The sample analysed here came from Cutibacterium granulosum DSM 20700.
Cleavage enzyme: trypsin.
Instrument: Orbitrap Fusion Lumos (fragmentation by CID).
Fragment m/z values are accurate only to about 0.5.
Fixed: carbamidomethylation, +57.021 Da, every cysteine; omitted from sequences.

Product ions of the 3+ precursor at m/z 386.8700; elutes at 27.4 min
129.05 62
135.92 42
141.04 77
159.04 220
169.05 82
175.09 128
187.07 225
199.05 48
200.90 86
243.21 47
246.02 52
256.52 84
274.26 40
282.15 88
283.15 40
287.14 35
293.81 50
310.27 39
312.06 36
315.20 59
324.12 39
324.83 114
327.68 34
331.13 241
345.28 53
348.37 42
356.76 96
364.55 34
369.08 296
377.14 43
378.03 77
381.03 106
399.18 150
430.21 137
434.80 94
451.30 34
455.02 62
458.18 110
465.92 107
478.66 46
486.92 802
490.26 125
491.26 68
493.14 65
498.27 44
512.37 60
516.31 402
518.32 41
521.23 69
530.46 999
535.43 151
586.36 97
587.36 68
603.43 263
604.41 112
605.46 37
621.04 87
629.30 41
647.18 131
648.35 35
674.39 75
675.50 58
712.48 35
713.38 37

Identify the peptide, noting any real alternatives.
VSLM[Oxidation]AEISHR, secure, 99%

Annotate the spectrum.
159.04 (a2+), 169.05 (b2-H2O+), 175.09 (y1+), 187.07 (b2+), 282.15 (b3-H2O+), 356.76 (y6++), 399.18 (y3+), 430.21 (y7++), 486.92 (y8++), 512.37 (y4+), 518.32 (b5+), 530.46 (y9++), 647.18 (b6+), 648.35 (b6+ iso1), 712.48 (y6+)

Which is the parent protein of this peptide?
DEAD/DEAH box helicase (H641_06088, U1FB76), residues 394 to 403; the same sequence is also encoded elsewhere (other genes: 2).

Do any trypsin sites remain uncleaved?
None were missed.

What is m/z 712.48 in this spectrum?
For m/z 712.48, the assignment is y6+: the last 6 residues (AEISHR), charge 1+.